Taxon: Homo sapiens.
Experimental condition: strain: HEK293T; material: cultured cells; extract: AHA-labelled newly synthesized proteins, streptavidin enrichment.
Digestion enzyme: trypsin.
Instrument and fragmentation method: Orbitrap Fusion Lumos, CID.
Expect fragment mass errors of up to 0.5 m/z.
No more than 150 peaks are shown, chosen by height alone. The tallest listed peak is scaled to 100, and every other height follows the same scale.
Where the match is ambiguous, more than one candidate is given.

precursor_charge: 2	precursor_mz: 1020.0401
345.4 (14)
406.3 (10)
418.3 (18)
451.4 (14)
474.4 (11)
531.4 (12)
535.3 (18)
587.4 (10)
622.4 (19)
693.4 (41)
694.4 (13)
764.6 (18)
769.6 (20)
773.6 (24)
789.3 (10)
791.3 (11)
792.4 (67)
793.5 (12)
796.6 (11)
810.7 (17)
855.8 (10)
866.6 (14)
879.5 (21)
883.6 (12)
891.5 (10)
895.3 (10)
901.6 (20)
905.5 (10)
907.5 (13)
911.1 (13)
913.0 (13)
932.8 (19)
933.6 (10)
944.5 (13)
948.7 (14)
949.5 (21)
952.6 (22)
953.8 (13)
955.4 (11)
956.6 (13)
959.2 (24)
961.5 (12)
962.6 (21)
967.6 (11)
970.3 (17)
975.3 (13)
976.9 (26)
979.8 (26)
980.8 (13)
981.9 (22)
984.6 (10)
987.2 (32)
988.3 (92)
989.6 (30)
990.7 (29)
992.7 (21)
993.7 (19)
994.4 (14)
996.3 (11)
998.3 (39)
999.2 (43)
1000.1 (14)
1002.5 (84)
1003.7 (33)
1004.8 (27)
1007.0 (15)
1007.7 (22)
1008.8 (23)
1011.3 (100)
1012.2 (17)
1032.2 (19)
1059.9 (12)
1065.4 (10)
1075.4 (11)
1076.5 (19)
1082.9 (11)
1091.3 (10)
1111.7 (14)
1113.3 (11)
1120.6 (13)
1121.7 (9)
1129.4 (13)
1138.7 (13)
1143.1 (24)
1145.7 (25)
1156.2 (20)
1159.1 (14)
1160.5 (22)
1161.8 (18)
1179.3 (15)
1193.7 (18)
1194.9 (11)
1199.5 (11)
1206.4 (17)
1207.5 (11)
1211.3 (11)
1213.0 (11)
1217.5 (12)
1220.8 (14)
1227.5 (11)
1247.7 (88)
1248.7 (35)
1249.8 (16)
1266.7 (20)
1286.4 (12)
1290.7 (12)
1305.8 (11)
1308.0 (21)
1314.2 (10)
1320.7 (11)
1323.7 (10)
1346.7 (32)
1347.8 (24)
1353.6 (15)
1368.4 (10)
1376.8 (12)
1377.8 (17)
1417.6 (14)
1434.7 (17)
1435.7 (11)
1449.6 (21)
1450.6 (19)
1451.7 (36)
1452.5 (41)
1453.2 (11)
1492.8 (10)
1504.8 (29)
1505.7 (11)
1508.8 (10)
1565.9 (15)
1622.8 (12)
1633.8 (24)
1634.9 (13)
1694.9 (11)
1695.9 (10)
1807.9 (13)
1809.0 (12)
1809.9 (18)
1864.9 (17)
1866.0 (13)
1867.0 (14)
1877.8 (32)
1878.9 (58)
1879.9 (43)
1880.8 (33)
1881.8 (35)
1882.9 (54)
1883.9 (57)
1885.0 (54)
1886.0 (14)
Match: [TMTpro]-TESAVSQMQSVIELGR
Probability: 0.99
Formula: C79[13C]7H148N22[15N]2O30S; Precursor mass error: -1.6 ppm; Bonds covered: 14 of 15; Protein: Isoleucine--tRNA ligase, cytoplasmic (IARS1, P41252); Organism: Homo sapiens; Neutral mass: 2038.066 Da
Marked peaks:
b1 406.3
y8++ 451.4
y4 474.4
b2 535.3
y5 587.4
b3 622.4
b4 693.4
b4 iso1 694.4
y7 773.6
b5 792.4
b5 iso1 793.5
b6 879.5
y8 901.6
b7-H2O 989.6
precursor-H2O++ 1011.3
b8 1138.7
y10 1160.5
y11 1247.7
y11 iso1 1248.7
b9 1266.7
y12 1346.7
y12 iso1 1347.8
b10 1353.6
y13 1417.6
b11-H2O 1434.7
y14 1504.8
y14 iso1 1505.7
b12 1565.9
y15 1633.8
y15 iso1 1634.9
b13 1694.9
b13 iso1 1695.9
b14 1807.9
b14 iso1 1809.0
b15 1864.9
b15 iso1 1866.0